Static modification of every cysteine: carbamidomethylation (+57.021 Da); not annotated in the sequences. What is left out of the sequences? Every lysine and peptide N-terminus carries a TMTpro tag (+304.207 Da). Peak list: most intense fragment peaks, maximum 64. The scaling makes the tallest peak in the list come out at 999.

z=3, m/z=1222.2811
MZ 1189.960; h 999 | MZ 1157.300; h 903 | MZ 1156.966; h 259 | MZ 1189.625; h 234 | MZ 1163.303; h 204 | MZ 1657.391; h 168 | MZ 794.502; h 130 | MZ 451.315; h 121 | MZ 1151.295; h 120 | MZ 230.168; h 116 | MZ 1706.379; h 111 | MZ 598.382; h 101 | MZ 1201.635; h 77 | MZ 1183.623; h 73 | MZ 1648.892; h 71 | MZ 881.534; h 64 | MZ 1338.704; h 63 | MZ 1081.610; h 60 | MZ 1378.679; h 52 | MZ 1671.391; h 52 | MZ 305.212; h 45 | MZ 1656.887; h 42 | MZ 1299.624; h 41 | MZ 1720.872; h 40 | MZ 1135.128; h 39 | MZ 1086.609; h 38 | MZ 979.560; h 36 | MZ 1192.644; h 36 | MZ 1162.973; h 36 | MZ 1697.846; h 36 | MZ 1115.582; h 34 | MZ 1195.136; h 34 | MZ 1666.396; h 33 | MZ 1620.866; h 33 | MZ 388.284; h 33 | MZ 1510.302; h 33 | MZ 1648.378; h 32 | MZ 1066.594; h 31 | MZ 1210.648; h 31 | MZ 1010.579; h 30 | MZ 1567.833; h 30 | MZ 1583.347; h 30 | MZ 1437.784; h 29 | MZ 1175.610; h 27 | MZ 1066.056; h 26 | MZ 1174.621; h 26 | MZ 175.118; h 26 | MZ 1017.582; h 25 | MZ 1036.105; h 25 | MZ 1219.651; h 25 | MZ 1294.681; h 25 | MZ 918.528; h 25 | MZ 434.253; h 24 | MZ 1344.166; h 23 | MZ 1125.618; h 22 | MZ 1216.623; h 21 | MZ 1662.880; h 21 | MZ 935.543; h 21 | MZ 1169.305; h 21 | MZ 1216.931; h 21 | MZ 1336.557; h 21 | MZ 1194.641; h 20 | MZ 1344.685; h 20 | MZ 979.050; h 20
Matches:
#1 EGALSRVSDES(ph)LS(ph)KVQEAESPVFK, 0.40
#2 EGALSRVS(ph)DES(ph)LSKVQEAESPVFK, 0.40
#3 EGALSRVS(ph)DESLS(ph)KVQEAESPVFK, 0.10
Too few site-determining ions to place the modification firmly.
Taxon: Homo sapiens
Fragment matches, taking the likeliest candidate: 305.21 -> whole tag | 434.25 -> b1 | 451.32 -> y1 | 598.38 -> y2 | 794.50 -> y4 | 881.53 -> y5 | 918.53 -> b6 | 935.54 -> y11++ | 1010.58 -> y6 | 1017.58 -> b7 | 1081.61 -> y7 | 1086.61 -> b8-H2O | 1174.62 -> y15-H3PO4++ | 1189.63 -> precursor-H3PO4+++ | 1192.64 -> y8-H2O | 1201.64 -> b9-H2O | 1210.65 -> y8 | 1219.65 -> b9 | 1338.70 -> y9 | 1437.78 -> y10

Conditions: Species listed for the study: Homo sapiens and Bos taurus. Experimental condition: strain: Expi293; material: cell line tryptic peptides; treatment: pooled quench conditions; extract: phosphopeptide enriched (Zr IMAC); pooled channels: Tris, hydroxylamine, methylamine quench. Digestion was done with trypsin. Setup: Orbitrap Ascend, HCD.